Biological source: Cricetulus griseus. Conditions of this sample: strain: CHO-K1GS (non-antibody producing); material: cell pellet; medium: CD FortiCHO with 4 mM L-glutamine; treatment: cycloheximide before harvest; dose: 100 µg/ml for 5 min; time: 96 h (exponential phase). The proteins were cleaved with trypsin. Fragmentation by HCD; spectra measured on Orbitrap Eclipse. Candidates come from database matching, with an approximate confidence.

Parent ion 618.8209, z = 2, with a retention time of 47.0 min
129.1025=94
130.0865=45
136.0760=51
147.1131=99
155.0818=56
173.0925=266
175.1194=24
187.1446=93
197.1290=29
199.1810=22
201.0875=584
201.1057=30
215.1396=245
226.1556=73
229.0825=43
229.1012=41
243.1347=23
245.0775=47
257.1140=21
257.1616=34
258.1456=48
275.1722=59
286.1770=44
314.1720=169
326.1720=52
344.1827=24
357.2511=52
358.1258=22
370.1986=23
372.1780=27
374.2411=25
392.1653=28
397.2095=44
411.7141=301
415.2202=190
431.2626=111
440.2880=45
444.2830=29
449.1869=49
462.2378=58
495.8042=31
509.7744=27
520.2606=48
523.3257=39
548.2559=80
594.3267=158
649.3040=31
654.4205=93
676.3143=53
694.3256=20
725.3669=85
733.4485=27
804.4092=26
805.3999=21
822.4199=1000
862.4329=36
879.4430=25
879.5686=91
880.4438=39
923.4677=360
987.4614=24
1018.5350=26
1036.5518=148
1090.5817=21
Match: AEITPMYGVQK (confident, 99%)
Modified residues: none
Monoisotopic mass: 1235.6220 Da
Precursor error: +4.2 ppm
Share of listed intensity explained: 82%
Bond coverage: 9 of 10
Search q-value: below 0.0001
Protein: Growth hormone-inducible transmembrane protein (Ghitm, G3HLR4)
Residues: 302-312
Taxon: Cricetulus griseus
Residues whose order the peaks leave open: A1-E2
Peak annotations:
129.1025=94 = y_1-H2O
130.0865=45 = y_1-NH3
136.0760=51 = Y immonium
147.1131=99 = y_1
155.0818=56 = ?
173.0925=266 = a_2
175.1194=24 = ?
187.1446=93 = internal-IT-CO
197.1290=29 = internal-IT-H2O
199.1810=22 = ?
201.0875=584 = b_2
201.1057=30 = internal-PM-CO
215.1396=245 = internal-IT
226.1556=73 = ?
229.0825=43 = ?
229.1012=41 = internal-PM
243.1347=23 = internal-EI
245.0775=47 = ?
257.1140=21 = ?
257.1616=34 = y_2-H2O
258.1456=48 = y_2-NH3
275.1722=59 = y_2
286.1770=44 = a_3
314.1720=169 = b_3
326.1720=52 = internal-EIT-H2O
344.1827=24 = internal-EIT
357.2511=52 = ?
358.1258=22 = ?
370.1986=23 = ?
372.1780=27 = ?
374.2411=25 = y_3
392.1653=28 = internal-PMY
397.2095=44 = b_4-H2O
411.7141=301 = y_7++
415.2202=190 = b_4
431.2626=111 = y_4
440.2880=45 = ?
444.2830=29 = ?
449.1869=49 = internal-PMYG
462.2378=58 = y_8++
495.8042=31 = ?
509.7744=27 = y_9-H2O++
520.2606=48 = ?
523.3257=39 = ?
548.2559=80 = internal-PMYGV
594.3267=158 = y_5
649.3040=31 = ?
654.4205=93 = ?
676.3143=53 = internal-PMYGVQ
694.3256=20 = ?
725.3669=85 = y_6
733.4485=27 = ?
804.4092=26 = ?
805.3999=21 = y_7-NH3
822.4199=1000 = y_7
862.4329=36 = ?
879.4430=25 = ?
879.5686=91 = ?
880.4438=39 = ?
923.4677=360 = y_8
987.4614=24 = ?
1018.5350=26 = y_9-H2O
1036.5518=148 = y_9
1090.5817=21 = ?